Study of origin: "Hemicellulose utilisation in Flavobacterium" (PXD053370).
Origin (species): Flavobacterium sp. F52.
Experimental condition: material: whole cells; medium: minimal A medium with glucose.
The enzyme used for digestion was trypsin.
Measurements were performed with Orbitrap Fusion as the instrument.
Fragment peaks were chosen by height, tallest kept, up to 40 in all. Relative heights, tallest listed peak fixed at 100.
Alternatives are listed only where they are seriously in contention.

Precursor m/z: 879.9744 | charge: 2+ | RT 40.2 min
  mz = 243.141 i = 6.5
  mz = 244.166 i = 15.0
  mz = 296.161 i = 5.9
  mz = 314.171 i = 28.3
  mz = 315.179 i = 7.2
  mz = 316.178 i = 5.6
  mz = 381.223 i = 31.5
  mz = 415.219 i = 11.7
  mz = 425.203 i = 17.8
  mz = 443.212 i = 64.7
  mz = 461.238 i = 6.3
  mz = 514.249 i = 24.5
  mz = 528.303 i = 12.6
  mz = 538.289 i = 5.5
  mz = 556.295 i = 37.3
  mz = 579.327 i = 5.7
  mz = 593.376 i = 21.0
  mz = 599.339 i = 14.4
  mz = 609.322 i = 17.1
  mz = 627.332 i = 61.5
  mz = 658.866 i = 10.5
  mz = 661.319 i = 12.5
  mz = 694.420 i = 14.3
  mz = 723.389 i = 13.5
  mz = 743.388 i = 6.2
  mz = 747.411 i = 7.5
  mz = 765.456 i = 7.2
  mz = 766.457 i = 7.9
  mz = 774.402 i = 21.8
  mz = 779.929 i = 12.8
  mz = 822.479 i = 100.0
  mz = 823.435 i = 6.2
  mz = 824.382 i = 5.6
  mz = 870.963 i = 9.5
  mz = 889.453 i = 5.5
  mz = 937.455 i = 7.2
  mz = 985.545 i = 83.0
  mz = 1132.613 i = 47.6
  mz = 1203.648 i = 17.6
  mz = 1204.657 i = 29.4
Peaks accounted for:
y2 +PK	244.166
y3 +H	381.223
y5 +VI	593.376
y6 +T	694.420
y7 +A	765.456
y8 +G	822.479
y9 +Y	985.545
y10 +F	1132.613
y11 +A	1203.648
y12++ +L	658.866
y13++ +E	723.389
y14++ +I	779.929
b3 +EAI	314.171
b4 +E	443.212
b5 +L	556.295
b6 +A	627.332
b7 +F	774.402
b8 +Y	937.455
b3-H2O	296.161
b4-H2O	425.203
b5-H2O	538.289
b6-H2O	609.322
a4	415.219
a5	528.303
a6	599.339
p-H2O++	870.963
internal ELAF	461.238
Possible identities:
  EAIELAFYGATVIHPK: high
Calculated monoisotopic mass: 1757.9352 Da
Explained intensity: 84%
Bond coverage: 12 of 15
Order not shown by the fragments: E1-A2, V12-I13, P15-K16